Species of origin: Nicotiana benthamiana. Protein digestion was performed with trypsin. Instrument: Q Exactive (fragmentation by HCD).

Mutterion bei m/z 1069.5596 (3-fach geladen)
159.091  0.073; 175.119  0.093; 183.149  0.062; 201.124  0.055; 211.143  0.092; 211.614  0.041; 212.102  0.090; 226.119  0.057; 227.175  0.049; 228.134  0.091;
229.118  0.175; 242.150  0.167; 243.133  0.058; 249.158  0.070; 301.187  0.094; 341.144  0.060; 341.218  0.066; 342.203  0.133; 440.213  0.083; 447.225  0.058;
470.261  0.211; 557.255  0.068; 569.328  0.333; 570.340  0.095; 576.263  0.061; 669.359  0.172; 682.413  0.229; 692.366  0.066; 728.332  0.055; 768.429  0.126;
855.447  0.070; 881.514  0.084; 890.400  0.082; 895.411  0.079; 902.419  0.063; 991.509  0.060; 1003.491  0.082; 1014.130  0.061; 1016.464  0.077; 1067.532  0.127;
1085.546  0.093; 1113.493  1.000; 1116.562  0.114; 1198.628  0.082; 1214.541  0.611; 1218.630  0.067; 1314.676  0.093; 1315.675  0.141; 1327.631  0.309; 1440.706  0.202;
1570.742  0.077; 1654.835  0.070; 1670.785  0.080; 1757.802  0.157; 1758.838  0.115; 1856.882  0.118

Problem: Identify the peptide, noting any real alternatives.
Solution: DLLQVLPNSSALVVSTEIITPNYYQGSER
Confidence: secure
Not ruled out: -

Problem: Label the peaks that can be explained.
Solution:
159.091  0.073 [unassigned]; 175.119  0.093 [y1]; 183.149  0.062 [internal LP-CO]; 201.124  0.055 [a2]; 211.143  0.092 [internal LP]; 211.614  0.041 [unassigned]; 212.102  0.090 [internal PN]; 226.119  0.057 [unassigned]; 227.175  0.049 [internal LL]; 228.134  0.091 [internal QV];
229.118  0.175 [b2]; 242.150  0.167 [internal LQ]; 243.133  0.058 [internal EI]; 249.158  0.070 [unassigned]; 301.187  0.094 [unassigned]; 341.144  0.060 [unassigned]; 341.218  0.066 [internal LQV]; 342.203  0.133 [b3]; 440.213  0.083 [unassigned]; 447.225  0.058 [unassigned];
470.261  0.211 [b4]; 557.255  0.068 [y9 2+]; 569.328  0.333 [b5]; 570.340  0.095 [unassigned]; 576.263  0.061 [y5]; 669.359  0.172 [unassigned]; 682.413  0.229 [b6]; 692.366  0.066 [unassigned]; 728.332  0.055 [unassigned]; 768.429  0.126 [unassigned];
855.447  0.070 [unassigned]; 881.514  0.084 [unassigned]; 890.400  0.082 [unassigned]; 895.411  0.079 [unassigned]; 902.419  0.063 [unassigned]; 991.509  0.060 [unassigned]; 1003.491  0.082 [unassigned]; 1014.130  0.061 [unassigned]; 1016.464  0.077 [unassigned]; 1067.532  0.127 [unassigned];
1085.546  0.093 [unassigned]; 1113.493  1.000 [y9]; 1116.562  0.114 [unassigned]; 1198.628  0.082 [unassigned]; 1214.541  0.611 [y10]; 1218.630  0.067 [unassigned]; 1314.676  0.093 [unassigned]; 1315.675  0.141 [unassigned]; 1327.631  0.309 [y11]; 1440.706  0.202 [y12];
1570.742  0.077 [unassigned]; 1654.835  0.070 [unassigned]; 1670.785  0.080 [y14]; 1757.802  0.157 [unassigned]; 1758.838  0.115 [unassigned]; 1856.882  0.118 [y16]

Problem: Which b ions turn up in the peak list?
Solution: b2, b3, b4, b5 and b6.

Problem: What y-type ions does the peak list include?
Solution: y1, y5, y9, y10, y11, y12, y14 and y16.

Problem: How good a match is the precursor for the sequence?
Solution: m/z (calc) = 1069.5575; error = +2.0 ppm.

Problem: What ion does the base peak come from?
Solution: You are looking at y9 at m/z 1113.493, which corresponds to the last 9 residues (PNYYQGSER), charge 1+.